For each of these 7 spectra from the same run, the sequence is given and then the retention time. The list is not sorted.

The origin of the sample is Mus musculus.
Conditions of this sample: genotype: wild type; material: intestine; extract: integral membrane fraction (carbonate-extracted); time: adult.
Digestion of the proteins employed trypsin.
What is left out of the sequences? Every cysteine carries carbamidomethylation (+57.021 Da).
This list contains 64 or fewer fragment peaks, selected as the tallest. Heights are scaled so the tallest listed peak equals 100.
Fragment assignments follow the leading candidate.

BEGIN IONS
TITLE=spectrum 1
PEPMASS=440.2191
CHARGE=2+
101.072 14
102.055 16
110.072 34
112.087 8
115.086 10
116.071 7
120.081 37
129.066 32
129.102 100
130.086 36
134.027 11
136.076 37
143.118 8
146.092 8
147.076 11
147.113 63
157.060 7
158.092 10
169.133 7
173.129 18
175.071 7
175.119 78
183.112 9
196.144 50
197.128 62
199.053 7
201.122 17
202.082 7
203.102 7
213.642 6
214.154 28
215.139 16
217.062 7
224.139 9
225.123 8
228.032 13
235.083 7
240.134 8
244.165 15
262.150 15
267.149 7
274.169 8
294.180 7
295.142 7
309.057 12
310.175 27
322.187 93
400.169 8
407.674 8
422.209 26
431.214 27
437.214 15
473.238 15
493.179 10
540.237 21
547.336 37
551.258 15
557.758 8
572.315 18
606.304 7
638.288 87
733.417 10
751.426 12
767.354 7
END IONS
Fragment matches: 175.12 (y1), 322.19 (y2), 437.21 (y3), 551.26 (y4), 638.29 (y5), 158.09 (y1-NH3), 224.14 (b2-H2O), 225.12 (b2-NH3), 540.24 (b5-H2O), 101.07 (a1), 214.15 (a2), 431.21 (precursor-H2O++), 112.09 (imm. R-NH3), 120.08 (imm. F)
Candidate peptides:
  QISNDFR [0.99]
tR = 43.7 min

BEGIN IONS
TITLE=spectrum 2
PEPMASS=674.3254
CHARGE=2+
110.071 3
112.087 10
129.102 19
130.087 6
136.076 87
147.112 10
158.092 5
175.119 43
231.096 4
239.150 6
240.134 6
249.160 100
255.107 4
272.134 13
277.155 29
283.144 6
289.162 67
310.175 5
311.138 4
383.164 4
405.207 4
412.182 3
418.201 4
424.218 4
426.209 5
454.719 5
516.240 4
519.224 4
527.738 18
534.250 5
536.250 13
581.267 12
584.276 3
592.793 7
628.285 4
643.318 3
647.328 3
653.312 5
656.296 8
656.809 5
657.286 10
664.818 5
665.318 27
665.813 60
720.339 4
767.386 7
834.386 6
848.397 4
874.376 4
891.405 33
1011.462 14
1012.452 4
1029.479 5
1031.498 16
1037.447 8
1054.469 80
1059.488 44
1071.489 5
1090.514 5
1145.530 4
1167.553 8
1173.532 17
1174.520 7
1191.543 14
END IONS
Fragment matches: 175.12 (y1), 289.16 (y2), 418.20 (y3), 581.27 (y4), 426.21 (y6++), 454.72 (y7++), 1071.49 (y8), 536.25 (y8++), 592.79 (y9++), 277.16 (b2), 767.39 (b6), 1059.49 (b8), 1173.53 (b9), 158.09 (y1-NH3), 272.13 (y2-NH3), 720.34 (y5-NH3), 834.39 (y6-NH3), 891.41 (y7-NH3), 1054.47 (y8-NH3), 527.74 (y8-NH3++), 1167.55 (y9-NH3), 584.28 (y9-NH3++), 249.16 (a2), 1031.50 (a8), 1145.53 (a9), 665.32 (precursor-H2O++), 665.81 (precursor-NH3++), 112.09 (imm. R-NH3), 136.08 (imm. Y)
Candidate peptides:
  YIYGNRYENR [0.99]
tR = 44.8 min

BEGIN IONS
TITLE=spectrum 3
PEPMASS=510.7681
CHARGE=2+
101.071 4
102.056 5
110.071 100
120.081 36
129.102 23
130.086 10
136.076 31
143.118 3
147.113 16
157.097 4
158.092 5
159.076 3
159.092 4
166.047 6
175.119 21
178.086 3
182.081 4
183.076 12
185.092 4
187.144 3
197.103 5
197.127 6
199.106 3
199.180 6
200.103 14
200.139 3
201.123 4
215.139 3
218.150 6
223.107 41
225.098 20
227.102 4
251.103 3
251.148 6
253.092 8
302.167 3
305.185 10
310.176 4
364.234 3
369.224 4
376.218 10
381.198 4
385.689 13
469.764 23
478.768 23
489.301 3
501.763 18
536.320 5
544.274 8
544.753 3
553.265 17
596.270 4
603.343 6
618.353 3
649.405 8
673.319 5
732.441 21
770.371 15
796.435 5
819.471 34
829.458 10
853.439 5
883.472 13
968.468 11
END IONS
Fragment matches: 175.12 (y1), 536.32 (y4), 649.41 (y5), 796.44 (y6), 883.47 (y7), 225.10 (b2), 158.09 (y1-NH3), 732.44 (y6-CH4SO), 819.47 (y7-CH4SO), 197.10 (a2), 478.77 (precursor-CH4SO++), 501.76 (precursor-H2O++), 110.07 (imm. H), 120.08 (imm. F)
Candidate peptides:
  HSM(ox)LTIFR [0.99]
tR = 65.3 min

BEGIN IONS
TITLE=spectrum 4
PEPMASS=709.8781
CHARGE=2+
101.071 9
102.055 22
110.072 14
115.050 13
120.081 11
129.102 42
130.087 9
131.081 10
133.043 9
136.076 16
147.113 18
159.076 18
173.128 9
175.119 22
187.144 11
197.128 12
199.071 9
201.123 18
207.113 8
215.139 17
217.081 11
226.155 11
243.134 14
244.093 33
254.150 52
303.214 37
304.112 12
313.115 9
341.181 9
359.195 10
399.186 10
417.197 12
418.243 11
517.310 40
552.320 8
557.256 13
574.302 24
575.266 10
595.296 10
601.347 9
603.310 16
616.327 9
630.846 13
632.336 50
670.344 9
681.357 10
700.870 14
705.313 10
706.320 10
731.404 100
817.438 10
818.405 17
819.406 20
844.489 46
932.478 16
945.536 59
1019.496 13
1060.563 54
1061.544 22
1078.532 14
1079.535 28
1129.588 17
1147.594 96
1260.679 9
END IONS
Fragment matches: 147.11 (y1), 303.21 (y2), 418.24 (y3), 517.31 (y4), 632.34 (y5), 731.40 (y6), 844.49 (y7), 945.54 (y8), 1060.56 (y9), 1147.59 (y10), 574.30 (y10++), 1260.68 (y11), 630.85 (y11++), 159.08 (b2), 359.20 (b4), 575.27 (b6), 129.10 (y1-H2O), 130.09 (y1-NH3), 1129.59 (y10-H2O), 254.15 (b3-H2O), 341.18 (b4-H2O), 557.26 (b6-H2O), 670.34 (b7-H2O), 131.08 (a2), 700.87 (precursor-H2O++), 173.13 (IS-CO internal), 187.14 (TI-CO internal), 197.13 (TI-H2O internal), 199.07 (DT-H2O internal), 201.12 (IS internal), 215.14 (TI internal), 217.08 (DT internal), 304.11 (SDT internal), 417.20 (TISD internal)
Candidate peptides:
  GTISDTIVDVDRK [0.99]
tR = 72.7 min

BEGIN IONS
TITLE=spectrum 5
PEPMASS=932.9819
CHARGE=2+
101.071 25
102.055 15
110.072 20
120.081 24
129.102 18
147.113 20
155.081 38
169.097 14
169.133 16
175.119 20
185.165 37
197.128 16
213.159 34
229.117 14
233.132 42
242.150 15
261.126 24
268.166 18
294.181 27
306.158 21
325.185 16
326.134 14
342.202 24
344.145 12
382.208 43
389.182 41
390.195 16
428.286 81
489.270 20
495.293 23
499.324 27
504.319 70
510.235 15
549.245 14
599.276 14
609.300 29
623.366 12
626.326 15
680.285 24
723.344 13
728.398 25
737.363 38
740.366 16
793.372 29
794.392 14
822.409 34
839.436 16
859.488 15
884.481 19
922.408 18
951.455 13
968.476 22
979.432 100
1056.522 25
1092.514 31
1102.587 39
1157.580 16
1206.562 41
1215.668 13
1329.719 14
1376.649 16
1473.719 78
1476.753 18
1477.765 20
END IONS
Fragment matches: 147.11 (y1), 294.18 (y2), 504.32 (y4), 859.49 (y7), 1102.59 (y9), 1215.67 (y10), 1329.72 (y11), 261.13 (b2), 389.18 (b3), 129.10 (y1-H2O), 197.13 (b2-CH4SO), 325.19 (b3-CH4SO), 1206.56 (b10-H2O), 233.13 (a2), 306.16 (AHP internal), 101.07 (imm. Q), 110.07 (imm. H), 120.08 (imm. F)
Candidate peptides:
  M(ox)LQFNLGWFAHPIFK [0.99]
tR = 136.3 min

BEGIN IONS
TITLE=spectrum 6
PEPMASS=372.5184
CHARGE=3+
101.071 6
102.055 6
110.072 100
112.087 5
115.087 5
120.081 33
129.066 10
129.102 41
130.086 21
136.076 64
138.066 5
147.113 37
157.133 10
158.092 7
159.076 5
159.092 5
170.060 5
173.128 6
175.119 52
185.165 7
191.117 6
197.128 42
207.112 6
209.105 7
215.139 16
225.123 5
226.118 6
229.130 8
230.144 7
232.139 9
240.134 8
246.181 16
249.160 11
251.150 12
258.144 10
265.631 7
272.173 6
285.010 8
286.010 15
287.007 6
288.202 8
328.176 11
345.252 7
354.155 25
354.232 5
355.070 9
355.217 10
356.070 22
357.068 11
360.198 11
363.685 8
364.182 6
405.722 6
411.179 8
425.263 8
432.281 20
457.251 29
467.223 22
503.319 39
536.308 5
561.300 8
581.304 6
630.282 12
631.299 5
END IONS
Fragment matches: 175.12 (y1), 232.14 (y2), 360.20 (y3), 457.25 (y4), 229.13 (y4++), 251.15 (b2), 411.18 (b3), 158.09 (y1-NH3), 101.07 (imm. Q), 110.07 (imm. H), 112.09 (imm. R-NH3), 120.08 (imm. F)
Candidate peptides:
  LHCFTPQGR [0.99]
tR = 40.6 min

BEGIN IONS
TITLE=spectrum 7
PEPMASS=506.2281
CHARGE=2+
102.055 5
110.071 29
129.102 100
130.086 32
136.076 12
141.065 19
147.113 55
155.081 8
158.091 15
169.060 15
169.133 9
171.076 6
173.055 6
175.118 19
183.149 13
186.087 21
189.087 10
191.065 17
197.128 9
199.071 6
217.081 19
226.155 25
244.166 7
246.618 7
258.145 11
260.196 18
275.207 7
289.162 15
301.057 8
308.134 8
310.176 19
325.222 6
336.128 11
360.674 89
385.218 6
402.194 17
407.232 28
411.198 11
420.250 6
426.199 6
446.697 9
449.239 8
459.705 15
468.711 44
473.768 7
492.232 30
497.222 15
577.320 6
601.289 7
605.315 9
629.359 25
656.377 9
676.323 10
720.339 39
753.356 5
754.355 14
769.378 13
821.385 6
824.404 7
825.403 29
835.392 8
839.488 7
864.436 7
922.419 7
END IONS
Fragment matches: 191.07 (y2), 676.32 (y6), 199.07 (b2), 336.13 (b3), 492.23 (b4), 246.62 (b4++), 605.32 (b5), 720.34 (b6), 360.67 (b6++), 821.39 (b7), 411.20 (b7++), 468.71 (b8++), 173.06 (y2-H2O), 402.19 (b7-H2O++), 459.71 (b8-H2O++), 171.08 (a2), 308.13 (a3), 577.32 (a5), 497.22 (precursor-H2O++), 385.22 (RID internal), 110.07 (imm. H)
Candidate peptides:
  (pyro)-QSHRIDTDG [0.99]
tR = 27.0 min